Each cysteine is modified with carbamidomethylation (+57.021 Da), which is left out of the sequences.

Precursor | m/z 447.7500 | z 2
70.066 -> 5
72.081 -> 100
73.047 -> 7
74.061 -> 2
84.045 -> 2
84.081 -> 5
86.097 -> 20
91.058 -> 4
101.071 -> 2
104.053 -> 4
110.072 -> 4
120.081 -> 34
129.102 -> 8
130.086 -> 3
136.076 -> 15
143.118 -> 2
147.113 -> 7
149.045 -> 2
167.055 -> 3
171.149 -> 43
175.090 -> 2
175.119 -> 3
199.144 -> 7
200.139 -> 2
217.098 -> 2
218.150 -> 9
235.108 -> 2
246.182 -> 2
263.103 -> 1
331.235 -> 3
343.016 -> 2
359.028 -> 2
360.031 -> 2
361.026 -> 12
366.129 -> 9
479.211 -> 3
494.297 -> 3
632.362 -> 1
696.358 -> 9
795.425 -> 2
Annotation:
- y1 +K, 147.113
- y2 +A, 218.150
- y3 +L, 331.235
- y4 +Y, 494.297
- y6 +SD, 696.358
- y7 +V, 795.425
- b2 +VV, 199.144
- y1-H2O, 129.102
- y1-NH3, 130.086
- y2-H2O, 200.139
- a2, 171.149
- int. SDY, 366.129
- int. SDYL, 479.211
- V immonium, 72.081
- K-NH3 immonium, 84.081
- L/I immonium, 86.097
- Y immonium, 136.076
What it could be:
1. VVSDYLAK (firm, 99%)
Modifications: none
Theoretical neutral mass: 893.4858 Da
Protein's organism: Escherichia coli
Measured neutral mass: 893.485 Da
Residues the ladder does not order: S3-D4

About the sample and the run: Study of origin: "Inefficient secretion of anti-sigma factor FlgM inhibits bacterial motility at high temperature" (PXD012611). The sample is from Escherichia coli. SLS lysis with heat and sonication, reduction, alkylation, trypsin digestion, C18 cleanup; pooled peptides split into 6 high-pH fractions for library; nanoLC C18 on Q Exactive Plus, DDA top10 for library, DIA 19 windows for samples. Conditions of this sample: run type: fraction series; material: cells; pool: peptides of all growth temperatures (37°C and 42°C); extract: high pH reversed-phase peptide fraction. Protease used: trypsin.